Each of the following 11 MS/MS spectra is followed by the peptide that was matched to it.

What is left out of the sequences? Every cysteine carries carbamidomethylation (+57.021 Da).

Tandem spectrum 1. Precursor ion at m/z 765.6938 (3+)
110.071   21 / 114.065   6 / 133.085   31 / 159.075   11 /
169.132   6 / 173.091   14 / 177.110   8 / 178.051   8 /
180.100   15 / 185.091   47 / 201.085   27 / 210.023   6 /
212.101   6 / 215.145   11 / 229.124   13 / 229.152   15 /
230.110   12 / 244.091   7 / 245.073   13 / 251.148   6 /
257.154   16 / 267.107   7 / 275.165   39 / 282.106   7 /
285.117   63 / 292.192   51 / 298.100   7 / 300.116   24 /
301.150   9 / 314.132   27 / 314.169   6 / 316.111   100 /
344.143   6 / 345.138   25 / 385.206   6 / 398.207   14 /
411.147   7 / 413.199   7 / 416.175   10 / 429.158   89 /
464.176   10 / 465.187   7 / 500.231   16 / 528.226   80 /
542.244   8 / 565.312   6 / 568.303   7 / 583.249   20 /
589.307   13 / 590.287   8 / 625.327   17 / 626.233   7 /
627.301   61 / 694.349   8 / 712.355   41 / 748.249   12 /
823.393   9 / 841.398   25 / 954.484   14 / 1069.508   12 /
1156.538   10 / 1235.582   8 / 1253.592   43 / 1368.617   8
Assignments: 316.111 -> int(AED); 429.158 -> b4+; 528.226 -> b5+; 285.117 -> y2+; 185.091 -> b2+; 1253.592 -> y12+; 712.355 -> y7+; 201.085 -> int(AE); 314.132 -> b3+; 345.138 -> int(TGAD); 841.398 -> y8+; 300.116 -> int(DPS); 110.071 -> H immonium; 625.327 -> y6+; 500.231 -> a5+; 173.091 -> int(AT); 954.484 -> y9+; 245.073 -> int(ED); 1069.508 -> y10+; 230.110 -> int(ATG); 159.075 -> int(TG); 1156.538 -> y11+; 823.393 -> y8-H2O+; 301.150 -> int(ATGA); 542.244 -> int(PSDLE); 1368.617 -> y13+; 694.349 -> y7-H2O+; 1235.582 -> y12-H2O+; 282.106 -> int(DPS-H2O); 568.303 -> y5+; 298.100 -> int(AED-H2O); 267.107 -> y2-H2O+; 413.199 -> int(PSDL); 411.147 -> b4-H2O+; 244.091 -> int(GAD); 314.169 -> int(DVV); 385.206 -> int(DVVA); 212.101 -> int(ATG-H2O); 344.143 -> int(EDV); 251.148 -> int(LH)
Candidate: [+42.0106]-AAEDVVATGADPSDLESGGLLHE
Estimated probability: 99%
Other contenders: none found
Organism: Homo sapiens
Order taken from the database: A1-A2, V6-A10, G19-L21, H22-E23

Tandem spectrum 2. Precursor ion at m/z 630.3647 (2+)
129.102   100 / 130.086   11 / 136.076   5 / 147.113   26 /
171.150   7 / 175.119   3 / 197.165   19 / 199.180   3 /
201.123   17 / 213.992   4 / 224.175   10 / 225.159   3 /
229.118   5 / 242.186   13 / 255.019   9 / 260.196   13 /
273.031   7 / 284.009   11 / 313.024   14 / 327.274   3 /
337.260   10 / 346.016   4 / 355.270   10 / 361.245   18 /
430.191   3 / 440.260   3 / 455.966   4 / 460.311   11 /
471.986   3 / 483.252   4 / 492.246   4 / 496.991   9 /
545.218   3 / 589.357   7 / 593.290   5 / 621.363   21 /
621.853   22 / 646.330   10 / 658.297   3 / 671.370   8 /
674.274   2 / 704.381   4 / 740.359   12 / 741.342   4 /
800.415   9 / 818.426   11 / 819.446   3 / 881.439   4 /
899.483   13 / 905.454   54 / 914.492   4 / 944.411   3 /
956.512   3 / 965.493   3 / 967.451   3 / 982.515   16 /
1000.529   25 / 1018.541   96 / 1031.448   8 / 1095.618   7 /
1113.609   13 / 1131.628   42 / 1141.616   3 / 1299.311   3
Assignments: 129.102 -> y1-H2O+; 1018.541 -> y9+; 905.454 -> y8+; 1131.628 -> y10+; 147.113 -> y1+; 1000.529 -> b9+; 621.853 -> parent-NH3++; 621.363 -> parent-H2O++; 361.245 -> y3+; 201.123 -> int(LS); 982.515 -> b9-H2O+; 260.196 -> y2+; 1113.609 -> b10+; 899.483 -> b8+; 242.186 -> b2+; 130.086 -> y1-NH3+; 818.426 -> y7+; 460.311 -> y4+; 355.270 -> b3+; 337.260 -> b3-H2O+; 224.175 -> b2-H2O+; 800.415 -> b7+; 671.370 -> b6+; 589.357 -> y5+; 1095.618 -> b10-H2O+; 229.118 -> int(EV); 704.381 -> y6+; 430.191 -> int(LSND); 225.159 -> b2-NH3+; 327.274 -> a3+
Candidate: KLLSNDEVTIK
Estimated probability: 99%
Other contenders: none found
Organism: Homo sapiens
Order taken from the database: none

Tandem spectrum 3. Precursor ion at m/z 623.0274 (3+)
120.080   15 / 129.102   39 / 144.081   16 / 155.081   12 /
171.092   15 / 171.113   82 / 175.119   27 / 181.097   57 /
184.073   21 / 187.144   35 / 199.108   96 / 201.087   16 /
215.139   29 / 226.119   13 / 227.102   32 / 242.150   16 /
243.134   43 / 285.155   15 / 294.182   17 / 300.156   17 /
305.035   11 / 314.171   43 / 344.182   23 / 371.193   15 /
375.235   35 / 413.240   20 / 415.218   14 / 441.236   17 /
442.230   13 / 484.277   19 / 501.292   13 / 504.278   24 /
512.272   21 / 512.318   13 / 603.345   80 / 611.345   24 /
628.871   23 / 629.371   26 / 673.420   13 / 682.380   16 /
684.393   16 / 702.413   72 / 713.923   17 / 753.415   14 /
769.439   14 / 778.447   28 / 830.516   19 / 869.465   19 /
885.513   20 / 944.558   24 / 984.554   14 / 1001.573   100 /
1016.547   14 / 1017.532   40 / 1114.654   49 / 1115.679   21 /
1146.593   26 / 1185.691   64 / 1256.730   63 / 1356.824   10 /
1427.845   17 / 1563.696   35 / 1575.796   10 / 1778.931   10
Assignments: 1001.573 -> y9+; 199.108 -> b2+; 171.113 -> a2+; 603.345 -> y5+; 702.413 -> y6+; 1185.691 -> y11+; 1256.730 -> y12+; 181.097 -> b2-H2O+; 1114.654 -> y10+; 314.171 -> int(LEA); 243.134 -> int(LE); 187.144 -> int(TL-CO); 375.235 -> y3+; 215.139 -> int(TL); 778.447 -> y15++; 175.119 -> y1+; 629.371 -> y12++ 13C; 944.558 -> y8+; 611.345 -> b6+; 504.278 -> y4+; 344.182 -> int(TLE); 628.871 -> y12++; 512.272 -> b5+; 885.513 -> y17++; 413.240 -> a4+; 484.277 -> a5+; 830.516 -> y7+; 300.156 -> int(EAV); 441.236 -> b4+; 294.182 -> b3-H2O+; 713.923 -> y14++; 684.393 -> y6-H2O+; 201.087 -> int(EA); 682.380 -> b7+; 242.150 -> int(AVA); 285.155 -> int(LGN); 371.193 -> int(EAVA); 753.415 -> b8+; 984.554 -> y9-NH3+; 769.439 -> y15-H2O++; 415.218 -> int(TLEA); 501.292 -> y9++
Candidate: PTLEAVAALGNKVVESLR
Estimated probability: 99%
Other contenders: none found
Organism: Homo sapiens
Order taken from the database: S16-L17

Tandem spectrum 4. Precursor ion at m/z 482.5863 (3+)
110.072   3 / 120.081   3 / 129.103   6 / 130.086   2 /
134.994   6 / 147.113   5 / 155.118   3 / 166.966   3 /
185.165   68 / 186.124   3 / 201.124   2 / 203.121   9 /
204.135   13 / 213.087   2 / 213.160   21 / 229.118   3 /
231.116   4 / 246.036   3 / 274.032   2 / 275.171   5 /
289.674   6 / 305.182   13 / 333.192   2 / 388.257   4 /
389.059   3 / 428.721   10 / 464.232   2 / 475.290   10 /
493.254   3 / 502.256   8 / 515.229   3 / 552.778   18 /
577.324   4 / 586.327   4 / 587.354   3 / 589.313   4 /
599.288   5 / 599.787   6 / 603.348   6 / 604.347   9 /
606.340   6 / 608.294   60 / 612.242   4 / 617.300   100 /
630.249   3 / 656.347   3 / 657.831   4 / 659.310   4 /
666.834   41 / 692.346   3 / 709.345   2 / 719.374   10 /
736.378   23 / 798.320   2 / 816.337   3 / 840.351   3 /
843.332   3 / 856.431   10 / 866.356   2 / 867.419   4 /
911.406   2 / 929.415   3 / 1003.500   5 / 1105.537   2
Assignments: 617.300 -> y10++; 185.165 -> a2+; 608.294 -> y10-H2O++; 666.834 -> y11++; 213.160 -> b2+; 552.778 -> y9++; 204.135 -> y2+; 305.182 -> y3+; 428.721 -> y7++; 719.374 -> y6+; 856.431 -> y7+; 604.347 -> y5+; 502.256 -> y8++; 129.103 -> y1-H2O+; 147.113 -> y1+; 1003.500 -> y8+; 657.831 -> y11-H2O++; 120.081 -> F immonium; 110.072 -> H immonium; 229.118 -> int(VE); 493.254 -> y8-H2O++; 186.124 -> y2-H2O+; 515.229 -> int(ETFH); 130.086 -> y1-NH3+; 201.124 -> y4-NH3++
Candidate: LVETFHDWITGK
Estimated probability: 99%
Other contenders: none found
Organism: Homo sapiens
Order taken from the database: W8-I9

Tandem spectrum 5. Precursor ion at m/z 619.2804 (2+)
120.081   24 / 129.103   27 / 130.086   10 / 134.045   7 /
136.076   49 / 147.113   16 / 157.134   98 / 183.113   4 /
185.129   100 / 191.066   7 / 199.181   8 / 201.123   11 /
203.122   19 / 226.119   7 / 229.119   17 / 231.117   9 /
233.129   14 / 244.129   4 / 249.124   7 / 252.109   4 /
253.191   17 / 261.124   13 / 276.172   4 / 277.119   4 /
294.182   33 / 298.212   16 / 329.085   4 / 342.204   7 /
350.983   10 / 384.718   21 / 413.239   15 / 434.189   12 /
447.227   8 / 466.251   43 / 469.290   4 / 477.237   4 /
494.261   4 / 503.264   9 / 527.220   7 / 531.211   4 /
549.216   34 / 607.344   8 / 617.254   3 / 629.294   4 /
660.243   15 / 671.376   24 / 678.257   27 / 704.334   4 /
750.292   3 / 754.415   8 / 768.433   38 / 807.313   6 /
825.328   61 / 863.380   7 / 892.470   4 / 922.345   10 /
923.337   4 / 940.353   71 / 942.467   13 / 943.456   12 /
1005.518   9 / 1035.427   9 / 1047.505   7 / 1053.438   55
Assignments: 185.129 -> b2+; 157.134 -> a2+; 940.353 -> y8+; 825.328 -> y7+; 1053.438 -> y9+; 549.216 -> y5+; 678.257 -> y6+; 120.081 -> F immonium; 229.119 -> int(LD); 298.212 -> b3+; 413.239 -> b4+; 660.243 -> y6-H2O+; 434.189 -> y4+; 201.123 -> int(LD-CO); 922.345 -> y8-H2O+; 1035.427 -> y9-H2O+; 527.220 -> y9++; 191.066 -> y2+; 342.204 -> int(LLD); 134.045 -> y1+; 1047.505 -> b9+; 249.124 -> int(FE-CO); 807.313 -> y7-H2O+; 277.119 -> int(FE); 244.129 -> int(DK)
Candidate: ALLDFEDKDGD
Estimated probability: 90%
Other contenders: none found
Organism: Homo sapiens
Order taken from the database: A1-L2, K8-D9

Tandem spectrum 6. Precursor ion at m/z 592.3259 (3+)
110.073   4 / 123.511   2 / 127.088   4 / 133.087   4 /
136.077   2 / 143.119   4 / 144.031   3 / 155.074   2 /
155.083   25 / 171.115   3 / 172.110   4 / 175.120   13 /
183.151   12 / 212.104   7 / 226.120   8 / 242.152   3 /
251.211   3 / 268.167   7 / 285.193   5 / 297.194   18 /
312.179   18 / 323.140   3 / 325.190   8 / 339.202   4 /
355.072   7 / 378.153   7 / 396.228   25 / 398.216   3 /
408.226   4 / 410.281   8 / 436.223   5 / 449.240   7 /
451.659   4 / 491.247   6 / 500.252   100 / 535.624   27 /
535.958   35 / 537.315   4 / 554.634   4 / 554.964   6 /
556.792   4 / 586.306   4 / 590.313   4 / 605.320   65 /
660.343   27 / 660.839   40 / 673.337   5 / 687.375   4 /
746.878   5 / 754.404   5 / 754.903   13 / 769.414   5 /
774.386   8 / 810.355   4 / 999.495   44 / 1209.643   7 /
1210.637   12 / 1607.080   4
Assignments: 500.252 -> y8++; 605.320 -> y10++; 999.495 -> y8+; 660.839 -> y11-NH3++; 535.958 -> y14+++ 13C; 535.624 -> y14+++; 660.343 -> y11-H2O++; 155.083 -> int(GP); 396.228 -> int(PGLQ); 297.194 -> a4+; 312.179 -> y2+; 175.120 -> y1+; 325.190 -> b4+; 226.120 -> int(QP); 774.386 -> y6+; 212.104 -> int(GPG); 449.240 -> y3+; 268.167 -> b3+; 1209.643 -> y10+; 491.247 -> y8-H2O++; 554.964 -> y15+++ 13C; 754.404 -> y13++; 673.337 -> y5+; 586.306 -> y4+; 554.634 -> y15+++; 110.073 -> H immonium; 556.792 -> y9++; 143.119 -> a2+; 127.088 -> int(GP-CO); 171.115 -> b2+; 242.152 -> int(LQ)
Candidate: LGPGLQPLPQTSHHHR
Estimated probability: 99%
Other contenders: none found
Organism: Homo sapiens
Order taken from the database: L5-Q6, P9-Q10

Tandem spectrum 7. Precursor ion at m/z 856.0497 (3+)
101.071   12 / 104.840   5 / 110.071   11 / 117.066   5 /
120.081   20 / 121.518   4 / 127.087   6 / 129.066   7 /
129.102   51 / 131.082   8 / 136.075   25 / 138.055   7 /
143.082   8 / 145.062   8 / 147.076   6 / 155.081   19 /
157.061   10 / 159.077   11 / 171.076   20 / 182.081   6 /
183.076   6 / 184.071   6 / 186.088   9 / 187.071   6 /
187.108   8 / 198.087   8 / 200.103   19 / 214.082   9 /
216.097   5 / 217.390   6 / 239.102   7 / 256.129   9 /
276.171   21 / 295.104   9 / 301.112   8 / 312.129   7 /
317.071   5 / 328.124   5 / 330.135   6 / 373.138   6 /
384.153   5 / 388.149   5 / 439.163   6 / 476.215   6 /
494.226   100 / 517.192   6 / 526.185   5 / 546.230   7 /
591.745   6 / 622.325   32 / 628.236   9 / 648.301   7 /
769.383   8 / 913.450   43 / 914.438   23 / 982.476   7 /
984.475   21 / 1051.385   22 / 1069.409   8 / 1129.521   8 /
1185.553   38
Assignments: 494.226 -> y5+; 913.450 -> y9+; 1185.553 -> y13+; 622.325 -> y6+; 136.075 -> Y immonium; 1051.385 -> b14-H2O+; 276.171 -> int(FK); 984.475 -> y10+; 120.081 -> F immonium; 200.103 -> int(AQ); 155.081 -> int(PG); 101.071 -> Q immonium; 159.077 -> int(SA); 157.061 -> b2-H2O+; 186.088 -> int(QG); 214.082 -> b3-H2O+; 256.129 -> int(PGT); 1069.409 -> b14+; 131.082 -> int(SA-CO); 145.062 -> int(SG); 769.383 -> y7+; 198.087 -> int(GSA-H2O); 648.301 -> y14-H2O++; 239.102 -> y2+; 129.066 -> int(AG); 476.215 -> y5-H2O+; 182.081 -> y1+; 147.076 -> a2+; 127.087 -> int(PG-CO); 328.124 -> b5-H2O+; 117.066 -> int(SG-CO); 216.097 -> int(GSA)
Candidate: SSGGGSSGSSSGSSIAQGGSAGSFKPGTGY
Estimated probability: 90%
Other contenders: none found
Organism: Homo sapiens
Order taken from the database: S1-S14, I15-Q17, G18-S20, G22-S23, P26-T28

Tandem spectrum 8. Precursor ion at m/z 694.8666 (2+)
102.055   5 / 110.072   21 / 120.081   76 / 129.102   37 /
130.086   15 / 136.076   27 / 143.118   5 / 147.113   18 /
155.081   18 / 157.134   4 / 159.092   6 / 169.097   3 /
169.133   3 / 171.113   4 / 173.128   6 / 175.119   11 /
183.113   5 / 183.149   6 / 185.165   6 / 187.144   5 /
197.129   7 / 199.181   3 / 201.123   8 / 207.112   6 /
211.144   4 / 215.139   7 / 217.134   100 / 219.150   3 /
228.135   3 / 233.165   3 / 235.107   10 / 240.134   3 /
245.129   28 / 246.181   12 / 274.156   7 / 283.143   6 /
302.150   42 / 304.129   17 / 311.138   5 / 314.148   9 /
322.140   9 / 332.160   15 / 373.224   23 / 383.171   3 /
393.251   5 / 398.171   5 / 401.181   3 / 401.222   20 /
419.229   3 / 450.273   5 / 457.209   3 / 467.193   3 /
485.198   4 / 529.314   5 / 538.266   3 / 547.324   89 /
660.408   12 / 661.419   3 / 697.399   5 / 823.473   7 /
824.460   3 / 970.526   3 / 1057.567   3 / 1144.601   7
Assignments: 217.134 -> a2+; 547.324 -> y5+; 120.081 -> F immonium; 302.150 -> int(PGF); 129.102 -> y1-H2O+; 245.129 -> b2+; 136.076 -> Y immonium; 401.222 -> int(PGFV); 155.081 -> int(PG); 147.113 -> y1+; 304.129 -> int(FSS-H2O); 130.086 -> y1-NH3+; 332.160 -> b3+; 660.408 -> y6+; 246.181 -> y2+; 235.107 -> int(FS); 314.148 -> b3-H2O+; 322.140 -> int(FSS); 823.473 -> y7+; 1144.601 -> y10+; 183.149 -> int(LP-CO); 207.112 -> int(FS-CO); 283.143 -> int(FY-CO); 450.273 -> y4+; 393.251 -> y3+; 398.171 -> int(SFY); 311.138 -> int(FY); 211.144 -> int(LP); 1057.567 -> y9+; 401.181 -> b4-H2O+
Candidate: PFSSFYLPGFVK
Estimated probability: 99%
Other contenders: none found
Organism: Homo sapiens
Order taken from the database: P1-F2, S4-F5

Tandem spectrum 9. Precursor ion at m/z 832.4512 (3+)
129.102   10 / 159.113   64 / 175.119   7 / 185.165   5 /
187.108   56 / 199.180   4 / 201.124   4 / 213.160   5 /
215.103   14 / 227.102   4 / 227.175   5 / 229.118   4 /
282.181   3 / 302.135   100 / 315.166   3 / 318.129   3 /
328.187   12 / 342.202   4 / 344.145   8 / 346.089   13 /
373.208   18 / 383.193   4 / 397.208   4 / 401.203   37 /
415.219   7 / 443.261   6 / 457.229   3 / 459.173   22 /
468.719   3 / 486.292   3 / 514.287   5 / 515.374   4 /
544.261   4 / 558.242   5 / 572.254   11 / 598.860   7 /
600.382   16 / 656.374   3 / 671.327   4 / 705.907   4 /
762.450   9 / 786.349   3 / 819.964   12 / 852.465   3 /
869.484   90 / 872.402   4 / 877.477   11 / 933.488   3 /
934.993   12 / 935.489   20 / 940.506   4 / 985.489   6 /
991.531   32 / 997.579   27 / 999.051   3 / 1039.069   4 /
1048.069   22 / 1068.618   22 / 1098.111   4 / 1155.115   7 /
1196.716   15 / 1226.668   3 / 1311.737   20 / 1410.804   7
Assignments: 302.135 -> b3+; 869.484 -> y8+; 159.113 -> a2+; 187.108 -> b2+; 401.203 -> b4+; 991.531 -> y18++; 997.579 -> y9+; 459.173 -> int(LDDD); 1048.069 -> y19++; 1068.618 -> y10+; 935.489 -> y17++ 13C; 1311.737 -> y12+; 373.208 -> a4+; 600.382 -> y5+; 1196.716 -> y11+; 215.103 -> int(VD); 346.089 -> int(DDD); 934.993 -> y17++; 328.187 -> y3-NH3+; 819.964 -> y15++; 877.477 -> y16++; 762.450 -> y14++; 344.145 -> int(LDD); 1155.115 -> y21++; 598.860 -> y11++; 1410.804 -> y13+; 443.261 -> int(DKAK); 227.175 -> int(IL); 213.160 -> int(VI); 514.287 -> b5+; 185.165 -> int(VI-CO); 383.193 -> b4-H2O+; 705.907 -> y13++; 342.202 -> int(ILD); 199.180 -> int(IL-CO); 201.124 -> int(LD-CO); 229.118 -> int(LD); 1039.069 -> y19-H2O++; 852.465 -> y8-NH3+; 457.229 -> int(ILDD); 315.166 -> int(DKA); 486.292 -> a5+; 656.374 -> y12++
Candidate: SVDVILDDDLVDKAKPGDRVQVV
Estimated probability: 99%
Other contenders: none found
Organism: Homo sapiens
Order taken from the database: S1-V2, P16-D18, R19-V23

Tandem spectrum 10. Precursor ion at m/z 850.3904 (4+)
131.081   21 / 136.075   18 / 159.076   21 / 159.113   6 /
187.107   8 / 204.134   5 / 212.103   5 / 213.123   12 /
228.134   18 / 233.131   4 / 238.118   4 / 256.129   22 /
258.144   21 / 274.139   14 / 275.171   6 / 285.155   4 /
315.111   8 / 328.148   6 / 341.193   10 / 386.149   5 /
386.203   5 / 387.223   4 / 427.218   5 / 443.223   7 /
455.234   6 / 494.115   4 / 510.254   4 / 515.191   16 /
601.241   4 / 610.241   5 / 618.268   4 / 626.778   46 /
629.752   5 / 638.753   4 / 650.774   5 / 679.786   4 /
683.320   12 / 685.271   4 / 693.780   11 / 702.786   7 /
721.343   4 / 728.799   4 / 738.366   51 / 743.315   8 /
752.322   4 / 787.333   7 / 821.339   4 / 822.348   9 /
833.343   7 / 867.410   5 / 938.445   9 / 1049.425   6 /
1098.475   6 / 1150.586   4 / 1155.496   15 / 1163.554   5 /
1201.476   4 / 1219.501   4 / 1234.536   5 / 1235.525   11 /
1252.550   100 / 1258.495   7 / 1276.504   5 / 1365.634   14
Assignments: 1252.550 -> y11+; 738.366 -> y6+; 626.778 -> y11++; 256.129 -> int(SVS-H2O); 136.075 -> Y immonium; 515.191 -> int(PGCAE); 1155.496 -> y10+; 274.139 -> int(SVS); 1365.634 -> y12+; 683.320 -> y12++; 1235.525 -> y11-NH3+; 341.193 -> y3+; 822.348 -> b14-H2O++; 938.445 -> y8+; 315.111 -> int(PGC); 187.107 -> y2-NH3+; 1098.475 -> y9+; 455.234 -> y4+; 386.149 -> int(PGCA); 204.134 -> y2+; 867.410 -> y7+; 721.343 -> y6-NH3+; 618.268 -> y11-NH3++; 387.223 -> int(SSVL)
Candidate: [+42.0106]-VQGPPERDLCGCYSVSSVLPGCAEPWNHGK
Estimated probability: 90%
Other contenders: none found
Organism: Homo sapiens
Order taken from the database: V1-V18, P25-W26, G29-K30

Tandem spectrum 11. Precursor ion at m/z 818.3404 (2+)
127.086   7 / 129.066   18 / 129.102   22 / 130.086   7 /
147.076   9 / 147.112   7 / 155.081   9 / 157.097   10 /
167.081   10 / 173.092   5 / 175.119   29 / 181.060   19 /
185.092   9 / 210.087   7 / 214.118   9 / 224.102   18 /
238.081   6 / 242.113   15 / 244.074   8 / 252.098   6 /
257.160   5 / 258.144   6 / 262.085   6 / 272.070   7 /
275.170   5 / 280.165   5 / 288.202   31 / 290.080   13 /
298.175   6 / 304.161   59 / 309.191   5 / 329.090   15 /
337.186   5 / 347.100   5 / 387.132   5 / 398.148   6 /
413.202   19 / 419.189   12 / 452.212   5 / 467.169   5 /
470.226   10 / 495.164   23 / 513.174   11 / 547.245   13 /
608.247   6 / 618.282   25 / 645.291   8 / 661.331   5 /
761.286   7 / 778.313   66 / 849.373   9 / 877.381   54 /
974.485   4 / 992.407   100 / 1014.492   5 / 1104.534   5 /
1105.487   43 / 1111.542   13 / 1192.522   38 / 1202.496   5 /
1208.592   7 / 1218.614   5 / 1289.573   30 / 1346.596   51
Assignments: 992.407 -> y8+; 778.313 -> y6+; 304.161 -> y2+; 877.381 -> y7+; 1346.596 -> y12+; 1105.487 -> y9+; 1192.522 -> y10+; 1289.573 -> y11+; 175.119 -> y1+; 618.282 -> y5+; 413.202 -> int(PSLD); 224.102 -> int(GPS-H2O); 329.090 -> b3-H2O+; 242.113 -> int(GPS); 290.080 -> b2+; 547.245 -> y4+; 419.189 -> y3+; 513.174 -> b5-H2O+; 167.081 -> int(PS-H2O); 157.097 -> int(PS-CO); 185.092 -> int(PS); 155.081 -> int(GP); 645.291 -> y11++; 272.070 -> b2-H2O+; 127.086 -> int(GP-CO); 761.286 -> y6-NH3+; 262.085 -> a2+; 298.175 -> int(PSL); 280.165 -> int(PSL-H2O); 347.100 -> b3+
Candidate: ECGPSLDVCAQDER
Estimated probability: 99%
Other contenders: none found
Organism: Homo sapiens
Order taken from the database: E1-C2

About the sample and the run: The sample comes from Homo sapiens. Spectra were acquired by HCD fragmentation.